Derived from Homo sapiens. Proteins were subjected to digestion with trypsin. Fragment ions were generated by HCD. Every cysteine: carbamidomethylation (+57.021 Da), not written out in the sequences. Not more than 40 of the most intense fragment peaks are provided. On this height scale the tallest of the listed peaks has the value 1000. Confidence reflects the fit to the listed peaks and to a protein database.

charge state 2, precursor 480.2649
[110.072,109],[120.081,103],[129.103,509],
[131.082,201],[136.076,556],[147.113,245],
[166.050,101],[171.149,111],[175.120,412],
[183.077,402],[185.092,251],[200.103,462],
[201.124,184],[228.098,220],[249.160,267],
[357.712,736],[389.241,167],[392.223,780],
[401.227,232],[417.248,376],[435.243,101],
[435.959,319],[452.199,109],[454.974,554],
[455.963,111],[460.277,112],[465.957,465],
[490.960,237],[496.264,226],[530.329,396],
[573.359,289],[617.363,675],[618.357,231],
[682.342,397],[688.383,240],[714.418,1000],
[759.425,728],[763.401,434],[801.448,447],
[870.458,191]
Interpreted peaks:
131.082: a2
175.120: y1
185.092: int(SP)
201.124: int(SL)
228.098: b3-18
357.712: y6^2+
392.223: y7-18^2+
401.227: y7^2+
417.248: y3
530.329: y4
617.363: y5
714.418: y6
801.448: y7
Rank 1: ASSPSLIER - secure, 99%
Modifications: none | Monoisotopic mass: 958.5084 Da | Error: +7.2 ppm | Organism: Homo sapiens | Residues whose order the peaks leave open: A1-S2, I7-E8